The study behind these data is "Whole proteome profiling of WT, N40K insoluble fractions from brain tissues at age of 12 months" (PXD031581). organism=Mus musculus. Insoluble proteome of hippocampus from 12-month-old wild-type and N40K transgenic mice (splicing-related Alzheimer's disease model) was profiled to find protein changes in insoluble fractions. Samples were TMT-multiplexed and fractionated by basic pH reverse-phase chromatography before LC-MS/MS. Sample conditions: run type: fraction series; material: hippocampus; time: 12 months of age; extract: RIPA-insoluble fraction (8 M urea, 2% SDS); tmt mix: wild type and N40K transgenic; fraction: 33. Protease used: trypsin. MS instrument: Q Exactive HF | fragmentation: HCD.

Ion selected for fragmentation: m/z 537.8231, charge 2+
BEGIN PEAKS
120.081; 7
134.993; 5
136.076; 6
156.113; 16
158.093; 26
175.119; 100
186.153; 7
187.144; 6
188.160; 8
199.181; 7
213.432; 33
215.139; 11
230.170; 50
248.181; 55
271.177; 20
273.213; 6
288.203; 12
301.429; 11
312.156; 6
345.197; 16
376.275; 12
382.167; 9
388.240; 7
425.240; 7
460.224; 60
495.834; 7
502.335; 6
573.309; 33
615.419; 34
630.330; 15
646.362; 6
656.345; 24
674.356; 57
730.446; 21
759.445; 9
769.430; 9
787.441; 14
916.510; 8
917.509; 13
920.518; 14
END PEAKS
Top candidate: [TMT6plex]-DDITLLR (0.99)
Calculated monoisotopic mass: 1073.6284 Da
Matched intensity: 66%
Taxon: Mus musculus
Observed mass: 1073.632 Da
Order not fixed by the main ion series: none
Assigned peaks: y1-NH3+ at 158.09, y1+ at 175.12, internal IT-CO at 187.14, internal IT at 215.14, intact tag at 230.17, y2-NH3+ at 271.18, y2+ at 288.20, b1+ at 345.20, b2+ at 460.22, y4+ at 502.34, b3+ at 573.31, y5+ at 615.42, a4+ at 646.36, b4-H2O+ at 656.35, b4+ at 674.36, y6+ at 730.45, a5+ at 759.45, b5-H2O+ at 769.43, b5+ at 787.44